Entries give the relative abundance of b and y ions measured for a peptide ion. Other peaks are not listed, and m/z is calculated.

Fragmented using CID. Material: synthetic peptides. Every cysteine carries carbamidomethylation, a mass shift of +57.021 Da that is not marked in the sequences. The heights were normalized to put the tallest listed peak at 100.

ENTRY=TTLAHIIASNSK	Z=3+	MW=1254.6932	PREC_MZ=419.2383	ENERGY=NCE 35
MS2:
147.113 , 1 y1
203.103 , 19 b2
218.114 , 1 y4++
234.145 , 1 y2
253.632 , 1 y5++
262.645 , 1 b5++
310.174 , 4 y6++
316.187 , 1 b3
319.187 , 2 b6++
348.188 , 1 y3
366.716 , 7 y7++
375.729 , 2 b7++
387.224 , 1 b4
411.248 , 1 b8++
435.220 , 9 y4
435.246 , 9 y8++
454.764 , 1 b9++
470.764 , 14 y9++
506.257 , 15 y5
511.785 , 1 b10++
524.283 , 2 b5
527.306 , 100 y10++
555.301 , 1 b11++
577.830 , 11 y11++
619.341 , 8 y6
637.367 , 1 b6
732.425 , 2 y7
750.451 , 1 b7
821.488 , 1 b8
869.484 , 1 y8
908.520 , 1 b9
940.521 , 1 y9
1053.605 , 1 y10

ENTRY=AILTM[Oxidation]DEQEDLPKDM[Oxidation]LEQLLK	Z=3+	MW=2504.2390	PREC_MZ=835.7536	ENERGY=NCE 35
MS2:
251.173 , 1 y4++
260.197 , 1 y2
298.213 , 8 b3
372.237 , 3 y6++
373.281 , 2 y3
399.260 , 9 b4
501.340 , 4 y4
503.268 , 5 y8++
546.296 , 6 b5
567.315 , 5 y9++
615.842 , 34 y10++
630.382 , 4 y5
661.323 , 6 b6
672.384 , 40 y11++
729.897 , 16 y12++
743.466 , 9 y6
750.866 , 8 b13++
790.365 , 10 b7
794.419 , 12 y13++
808.380 , 79 b14++
858.448 , 6 y14++
890.502 , 6 y7
918.424 , 6 b8
922.969 , 25 y15++
938.439 , 2 b16++
980.483 , 72 y16++
1005.529 , 5 y8
1047.466 , 6 b9
1054.000 , 82 y17++
1066.990 , 2 b18++
1123.532 , 3 b19++
1133.623 , 1 y9
1162.493 , 100 b10
1180.074 , 5 b20++
1217.608 , 2 y20++
1230.676 , 5 y10
1275.577 , 8 b11
1343.760 , 2 y11
1458.787 , 1 y12
1500.725 , 1 b13
1587.830 , 1 y13
1762.787 , 1 b15

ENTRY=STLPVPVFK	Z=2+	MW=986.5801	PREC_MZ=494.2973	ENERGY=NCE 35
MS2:
147.113 , 21 y1
189.087 , 71 b2
294.181 , 52 y2
295.189 , 5 y5++
302.171 , 2 b3
393.250 , 10 y3
400.257 , 68 y7++
498.292 , 1 b5
589.371 , 9 y5
595.345 , 2 b6
686.424 , 3 y6
694.413 , 29 b7
799.508 , 100 y7
841.482 , 19 b8
900.555 , 2 y8

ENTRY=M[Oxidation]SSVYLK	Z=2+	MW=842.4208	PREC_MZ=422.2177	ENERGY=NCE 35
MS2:
147.113 , 34 y1
235.075 , 41 b2
260.197 , 32 y2
261.668 , 5 y4++
305.184 , 2 y5++
322.107 , 4 b3
348.700 , 1 y6++
423.260 , 2 y3
522.329 , 34 y4
584.238 , 7 b5
609.361 , 100 y5
696.393 , 38 y6
697.323 , 30 b6

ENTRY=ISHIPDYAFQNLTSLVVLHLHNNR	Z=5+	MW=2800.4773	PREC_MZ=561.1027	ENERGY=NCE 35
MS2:
175.119 , 1 y1
201.123 , 2 b2
218.454 , 1 y5+++
226.137 , 1 b4++
264.140 , 1 y6+++
289.162 , 1 y2
301.835 , 2 y7+++
327.178 , 1 y5++
332.177 , 6 b6++
334.858 , 1 y8+++
338.182 , 1 b3
367.881 , 3 y9+++
403.205 , 1 y3
405.575 , 3 y10+++
413.708 , 6 b7++
434.586 , 20 y11+++
449.227 , 18 b8++
451.266 , 4 b4
452.249 , 8 y7++
468.269 , 21 y12+++
501.783 , 14 y8++
505.963 , 3 y13+++
522.761 , 19 b9++
540.264 , 2 y4
543.978 , 19 y14+++
551.317 , 40 y9++
586.664 , 23 y15+++
586.790 , 23 b10++
607.859 , 25 y10++
635.687 , 61 y16+++
643.812 , 100 b11++
651.375 , 100 y11++
653.348 , 13 y5
659.366 , 13 y17+++
663.346 , 7 b6
700.354 , 24 b12++
701.899 , 93 y12++
713.720 , 12 y18+++
717.053 , 1 b19+++
750.878 , 5 b13++
752.062 , 4 y19+++
758.441 , 4 y13++
784.413 , 10 y20+++
790.407 , 1 y6
794.394 , 6 b14++
800.434 , 1 b21+++
815.463 , 3 y14++
826.409 , 4 b7
838.448 , 1 b22+++
850.936 , 2 b15++
876.462 , 1 b23+++
879.492 , 3 y15++
896.805 , 1 y23+++
897.446 , 9 b8
900.470 , 1 b16++
903.491 , 1 y7
988.545 , 1 y17++
1006.546 , 1 b18++
1044.515 , 1 b9